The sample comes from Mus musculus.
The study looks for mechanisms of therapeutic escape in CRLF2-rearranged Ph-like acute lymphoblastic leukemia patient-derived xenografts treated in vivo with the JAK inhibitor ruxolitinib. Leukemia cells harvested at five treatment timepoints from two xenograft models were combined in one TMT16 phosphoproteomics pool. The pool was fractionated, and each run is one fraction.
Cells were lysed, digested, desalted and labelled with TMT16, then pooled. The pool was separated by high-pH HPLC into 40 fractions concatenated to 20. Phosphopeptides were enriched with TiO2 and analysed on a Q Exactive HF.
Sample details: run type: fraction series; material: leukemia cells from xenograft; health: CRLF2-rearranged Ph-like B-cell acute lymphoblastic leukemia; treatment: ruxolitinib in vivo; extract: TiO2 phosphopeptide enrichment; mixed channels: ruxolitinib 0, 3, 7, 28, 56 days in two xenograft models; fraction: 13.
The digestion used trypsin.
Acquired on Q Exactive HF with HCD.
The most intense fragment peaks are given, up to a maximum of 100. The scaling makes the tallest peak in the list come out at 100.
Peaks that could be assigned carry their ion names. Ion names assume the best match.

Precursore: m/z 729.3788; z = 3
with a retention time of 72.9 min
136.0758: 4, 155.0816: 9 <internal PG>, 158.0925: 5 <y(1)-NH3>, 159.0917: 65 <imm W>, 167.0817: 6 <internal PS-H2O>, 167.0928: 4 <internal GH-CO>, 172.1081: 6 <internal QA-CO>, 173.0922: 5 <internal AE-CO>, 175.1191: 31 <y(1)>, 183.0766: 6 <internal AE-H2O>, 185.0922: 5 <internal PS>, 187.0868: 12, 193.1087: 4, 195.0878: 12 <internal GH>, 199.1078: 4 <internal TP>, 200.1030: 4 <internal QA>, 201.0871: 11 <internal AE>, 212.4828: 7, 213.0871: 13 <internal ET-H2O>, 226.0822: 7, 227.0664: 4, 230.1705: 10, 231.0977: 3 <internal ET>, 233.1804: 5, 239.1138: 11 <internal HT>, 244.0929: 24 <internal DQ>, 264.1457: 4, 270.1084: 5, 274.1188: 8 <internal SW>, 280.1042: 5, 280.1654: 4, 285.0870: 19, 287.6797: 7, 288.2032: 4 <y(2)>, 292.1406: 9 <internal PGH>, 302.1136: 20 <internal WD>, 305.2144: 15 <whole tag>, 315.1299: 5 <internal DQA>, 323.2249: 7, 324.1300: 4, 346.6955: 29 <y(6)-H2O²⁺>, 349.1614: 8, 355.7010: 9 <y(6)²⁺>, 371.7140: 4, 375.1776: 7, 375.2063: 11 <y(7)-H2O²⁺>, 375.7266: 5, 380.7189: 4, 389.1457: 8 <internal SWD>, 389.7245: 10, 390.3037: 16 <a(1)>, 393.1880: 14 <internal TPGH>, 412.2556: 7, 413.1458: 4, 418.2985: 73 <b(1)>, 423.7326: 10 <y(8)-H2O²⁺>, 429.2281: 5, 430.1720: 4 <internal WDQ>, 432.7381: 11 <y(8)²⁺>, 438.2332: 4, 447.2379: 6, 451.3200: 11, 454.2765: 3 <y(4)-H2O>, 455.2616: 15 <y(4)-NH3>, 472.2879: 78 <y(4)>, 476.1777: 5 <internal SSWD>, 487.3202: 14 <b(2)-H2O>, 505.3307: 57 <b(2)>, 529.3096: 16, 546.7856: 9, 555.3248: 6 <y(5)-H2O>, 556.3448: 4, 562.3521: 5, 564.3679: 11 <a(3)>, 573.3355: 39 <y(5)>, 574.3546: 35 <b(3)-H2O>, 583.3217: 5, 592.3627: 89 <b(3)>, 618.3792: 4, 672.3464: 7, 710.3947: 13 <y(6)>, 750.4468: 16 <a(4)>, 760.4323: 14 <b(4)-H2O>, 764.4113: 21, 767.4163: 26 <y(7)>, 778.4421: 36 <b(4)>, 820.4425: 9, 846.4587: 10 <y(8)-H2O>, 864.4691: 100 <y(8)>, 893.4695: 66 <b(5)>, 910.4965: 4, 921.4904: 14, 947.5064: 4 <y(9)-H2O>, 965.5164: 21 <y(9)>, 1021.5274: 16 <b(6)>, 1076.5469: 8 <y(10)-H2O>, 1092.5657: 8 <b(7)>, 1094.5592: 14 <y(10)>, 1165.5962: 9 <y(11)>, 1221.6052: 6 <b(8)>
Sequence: [TMTpro]-LSSWDQAETPGHTPSLR [near certain, 99%]
PTMs: a TMTpro tag on the N-terminus
Formula: C89[13C]7H149N25[15N]2O31
Mass error: +2.6 ppm
Source protein: Splicing factor 3B subunit 1 (Sf3b1, Q99NB9)
Position in protein: 215-231
Protein's organism: Mus musculus
Neutral mass: 2185.115 Da